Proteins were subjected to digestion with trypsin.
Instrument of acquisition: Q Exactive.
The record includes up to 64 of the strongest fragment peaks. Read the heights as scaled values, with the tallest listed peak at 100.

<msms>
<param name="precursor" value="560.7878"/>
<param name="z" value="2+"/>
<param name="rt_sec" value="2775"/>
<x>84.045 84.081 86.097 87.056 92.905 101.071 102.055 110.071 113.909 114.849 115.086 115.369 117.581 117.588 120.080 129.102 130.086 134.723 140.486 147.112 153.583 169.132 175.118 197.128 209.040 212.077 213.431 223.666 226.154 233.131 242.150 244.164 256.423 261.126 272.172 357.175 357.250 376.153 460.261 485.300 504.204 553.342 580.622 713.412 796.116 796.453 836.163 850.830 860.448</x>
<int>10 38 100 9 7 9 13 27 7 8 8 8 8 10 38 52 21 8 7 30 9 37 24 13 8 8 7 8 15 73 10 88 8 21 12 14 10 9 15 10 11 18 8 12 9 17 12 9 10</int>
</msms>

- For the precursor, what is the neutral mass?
  Evaluating 2 × (m/z − 1.00728) gives 1119.561 Da.

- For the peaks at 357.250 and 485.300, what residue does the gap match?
  The gap comes to 128.050. The residue that fits is glutamine (Q), residue mass 128.059.

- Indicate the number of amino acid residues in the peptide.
  Residue count: 9.

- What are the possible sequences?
    M(+15.99)IM(+15.99)IDQLPK (firm, 99%)

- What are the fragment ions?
  * 84.045 = immonium Q-NH3
* 84.081 = immonium K-NH3
* 86.097 = immonium L/I
* 101.071 = immonium Q
* 129.102 = y1-H2O
* 130.086 = y1-NH3
* 147.112 = y1
* 197.128 = b2-CH4SO
* 226.154 = y2-H2O
* 233.131 = a2
* 242.150 = QL internal
* 244.164 = y2
* 261.126 = b2
* 357.175 = IDQ internal
* 357.250 = y3
* 376.153 = M(+15.99)ID internal
* 485.300 = y4
* 713.412 = y6
* 796.453 = y7-CH4SO
* 860.448 = y7

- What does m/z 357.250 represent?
  m/z 357.250 = y3; the last 3 residues (LPK), charge 1+.

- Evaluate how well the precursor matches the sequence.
  By calculation the m/z is 560.7907, which means an error of -5.1 ppm.

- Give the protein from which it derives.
  2-oxoglutarate:ferredoxin oxidoreductase, epsilon subunit (forE, A0A0K2G817), residues 75 to 83.

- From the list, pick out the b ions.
  b2.